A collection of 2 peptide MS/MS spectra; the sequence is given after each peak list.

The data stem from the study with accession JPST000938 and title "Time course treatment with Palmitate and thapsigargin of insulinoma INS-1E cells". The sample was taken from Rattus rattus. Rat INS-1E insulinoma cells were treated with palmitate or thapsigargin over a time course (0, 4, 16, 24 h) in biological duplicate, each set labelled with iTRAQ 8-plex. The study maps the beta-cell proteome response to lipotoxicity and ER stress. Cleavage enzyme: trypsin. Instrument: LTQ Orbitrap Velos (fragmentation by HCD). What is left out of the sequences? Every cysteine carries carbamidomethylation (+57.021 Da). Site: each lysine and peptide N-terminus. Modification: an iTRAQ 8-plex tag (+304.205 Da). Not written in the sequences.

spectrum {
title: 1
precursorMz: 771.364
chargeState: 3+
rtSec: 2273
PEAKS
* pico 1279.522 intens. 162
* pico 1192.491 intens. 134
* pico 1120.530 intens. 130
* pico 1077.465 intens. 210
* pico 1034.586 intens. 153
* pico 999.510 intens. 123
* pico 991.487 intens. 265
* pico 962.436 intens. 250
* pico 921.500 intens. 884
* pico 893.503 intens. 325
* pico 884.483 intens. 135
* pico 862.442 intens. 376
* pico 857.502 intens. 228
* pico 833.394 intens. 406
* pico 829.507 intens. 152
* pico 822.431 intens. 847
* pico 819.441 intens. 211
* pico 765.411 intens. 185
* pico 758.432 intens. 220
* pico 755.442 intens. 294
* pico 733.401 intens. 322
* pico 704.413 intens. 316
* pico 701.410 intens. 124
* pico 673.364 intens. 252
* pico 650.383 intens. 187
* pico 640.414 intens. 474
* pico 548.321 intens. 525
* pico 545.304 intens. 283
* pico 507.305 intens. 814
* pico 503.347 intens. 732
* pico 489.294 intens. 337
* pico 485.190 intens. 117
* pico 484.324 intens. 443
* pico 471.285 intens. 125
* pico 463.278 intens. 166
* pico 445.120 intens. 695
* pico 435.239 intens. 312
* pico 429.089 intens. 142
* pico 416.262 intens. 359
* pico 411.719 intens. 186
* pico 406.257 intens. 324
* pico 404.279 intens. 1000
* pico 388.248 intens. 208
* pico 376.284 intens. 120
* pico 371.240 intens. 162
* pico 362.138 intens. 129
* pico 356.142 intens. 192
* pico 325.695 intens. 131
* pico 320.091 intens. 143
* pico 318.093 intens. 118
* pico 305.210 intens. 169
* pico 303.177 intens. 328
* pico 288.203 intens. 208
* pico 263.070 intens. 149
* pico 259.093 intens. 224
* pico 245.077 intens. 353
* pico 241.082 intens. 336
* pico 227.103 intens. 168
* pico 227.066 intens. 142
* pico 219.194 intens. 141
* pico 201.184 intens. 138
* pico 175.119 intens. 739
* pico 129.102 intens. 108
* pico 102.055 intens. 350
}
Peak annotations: 102.055 imm(E), 175.119 y1, 288.203 y2, 305.210 tag ion, 356.142 internal PEE, 371.240 y3-64, 406.257 b1, 435.239 y3, 484.324 y4-64, 485.190 internal PEEE, 489.294 b2-18, 507.305 b2, 548.321 y4, 640.414 y6-64, 704.413 y6, 733.401 b4, 755.442 y7-64, 819.441 y7, 862.442 b5, 884.483 y8-64, 991.487 b6, 999.510 y9-64, 1120.530 b7
Leading candidate: TTPEEEEEDEDGVIM(+15.99)IR
Confidence in the match: high
Alternative assignments: none
Backbone bonds with an ion: 12 of 16
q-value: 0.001
Protein match: Sodium/hydrogen exchanger 1 (Slc9a1, P26431)
Residues: 754-770
Order taken from the database: P3-E4, E8-E10, G12-V13

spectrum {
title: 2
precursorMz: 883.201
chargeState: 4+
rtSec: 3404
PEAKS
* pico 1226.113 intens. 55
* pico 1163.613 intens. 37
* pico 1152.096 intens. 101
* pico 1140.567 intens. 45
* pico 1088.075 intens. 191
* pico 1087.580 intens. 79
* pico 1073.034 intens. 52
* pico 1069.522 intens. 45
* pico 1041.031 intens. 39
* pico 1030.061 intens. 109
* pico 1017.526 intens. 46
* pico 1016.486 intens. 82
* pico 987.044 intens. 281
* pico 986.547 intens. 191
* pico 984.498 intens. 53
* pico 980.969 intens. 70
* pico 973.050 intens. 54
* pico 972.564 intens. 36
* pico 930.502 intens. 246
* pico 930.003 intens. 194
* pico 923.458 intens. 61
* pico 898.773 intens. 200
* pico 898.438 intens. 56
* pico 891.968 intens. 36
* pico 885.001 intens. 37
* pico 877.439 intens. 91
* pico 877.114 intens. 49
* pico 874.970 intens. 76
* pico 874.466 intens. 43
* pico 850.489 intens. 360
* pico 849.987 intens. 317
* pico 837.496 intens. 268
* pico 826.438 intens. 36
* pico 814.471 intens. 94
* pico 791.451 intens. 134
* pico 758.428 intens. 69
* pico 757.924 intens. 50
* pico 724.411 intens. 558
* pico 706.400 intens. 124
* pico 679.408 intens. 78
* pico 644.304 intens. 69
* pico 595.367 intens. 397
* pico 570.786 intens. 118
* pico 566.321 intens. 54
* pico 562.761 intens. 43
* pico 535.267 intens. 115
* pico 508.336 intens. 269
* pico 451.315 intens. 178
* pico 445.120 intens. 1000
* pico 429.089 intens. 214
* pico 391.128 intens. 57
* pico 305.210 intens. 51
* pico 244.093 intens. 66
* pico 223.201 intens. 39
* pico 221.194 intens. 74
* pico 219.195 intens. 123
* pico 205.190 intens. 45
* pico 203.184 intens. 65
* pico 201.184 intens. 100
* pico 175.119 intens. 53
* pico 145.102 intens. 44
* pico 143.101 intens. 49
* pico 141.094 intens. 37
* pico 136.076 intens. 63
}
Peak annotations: 305.210 tag ion, 391.128 internal EM(+15.99)N, 451.315 y1, 508.336 y2, 595.367 y3, 706.400 y4-18, 724.411 y4, 757.924 b11^2+, 758.428 b11^2+ isotope, 791.451 b5, 814.471 b12^2+, 837.496 y5, 849.987 b13^2+, 850.489 b13^2+ isotope, 930.003 b14^2+, 930.502 b14^2+ isotope, 986.547 b15^2+, 987.044 b15^2+ isotope, 1030.061 b16^2+, 1087.580 b17^2+, 1088.075 b17^2+ isotope, 1152.096 b18^2+, 1163.613 y8-64
Leading candidate: SLTANPELIDRLACLSDEM(+15.99)NEIESGK
Confidence in the match: high
Alternative assignments: none
Backbone bonds with an ion: 14 of 25
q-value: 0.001
Protein match: DIS3 homolog, exosome endoribonuclease and 3'-5' exoribonuclease (Dis3, F7EPZ4)
Residues: 268-293
Order taken from the database: S1-N5, P6-R11, M19-E21